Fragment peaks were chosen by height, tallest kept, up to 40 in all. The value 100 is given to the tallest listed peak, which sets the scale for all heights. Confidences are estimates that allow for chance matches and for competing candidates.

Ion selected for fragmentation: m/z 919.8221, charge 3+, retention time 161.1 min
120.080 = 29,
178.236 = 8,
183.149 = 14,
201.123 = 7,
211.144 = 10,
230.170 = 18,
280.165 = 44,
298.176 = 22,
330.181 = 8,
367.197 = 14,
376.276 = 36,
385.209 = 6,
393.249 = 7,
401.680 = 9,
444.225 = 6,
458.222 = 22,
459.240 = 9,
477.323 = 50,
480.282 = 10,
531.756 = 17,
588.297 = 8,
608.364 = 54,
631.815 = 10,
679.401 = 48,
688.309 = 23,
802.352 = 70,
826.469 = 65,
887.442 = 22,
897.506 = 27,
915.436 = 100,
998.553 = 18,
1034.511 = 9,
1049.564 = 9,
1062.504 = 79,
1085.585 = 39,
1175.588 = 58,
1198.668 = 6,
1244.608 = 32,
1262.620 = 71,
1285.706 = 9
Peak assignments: 376.28 is y1 +K(+229.16) | 477.32 is y2 +T | 608.36 is y3 +M | 679.40 is y4 +A | 826.47 is y5 +F | 897.51 is y6 +A | 998.55 is y7 +T | 1085.59 is y8 +S | 1198.67 is y9 +I | 1285.71 is y10 +S | 459.24 is b2 +(+229.16)-ND | 688.31 is b4 +ND | 802.35 is b5 +N | 915.44 is b6 +I | 1062.50 is b7 +F | 1175.59 is b8 +L | 1262.62 is b9 +S | 1244.61 is b9-H2O | 887.44 is a6 | 1034.51 is a7 | 183.15 is internal PL-CO | 201.12 is internal LS | 211.14 is internal PL | 280.17 is internal LSP-H2O | 298.18 is internal LSP | 385.21 is internal SPLS | 120.08 is Imm-F | 230.17 is intact tag
Match: (+229.16)-NDNDNIFLSPLSISTAFAMTK(+229.16)
How sure: 0.99
PTMs: a TMT 6/10/11-plex tag on the N-terminus and a TMT 6/10/11-plex tag on K21; Chemical formula: C117[13C]8H199N27[15N]2O38S; Mass error: -0.6 ppm; Explained intensity: 88%; Organism: Felis catus; Neutral mass: 2756.444 Da

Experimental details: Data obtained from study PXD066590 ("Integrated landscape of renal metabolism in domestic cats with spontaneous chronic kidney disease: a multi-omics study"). This sample is of Felis catus origin. Sample details: material: kidney medulla. The digesting enzyme was trypsin. Acquisition was done on Orbitrap Fusion Lumos.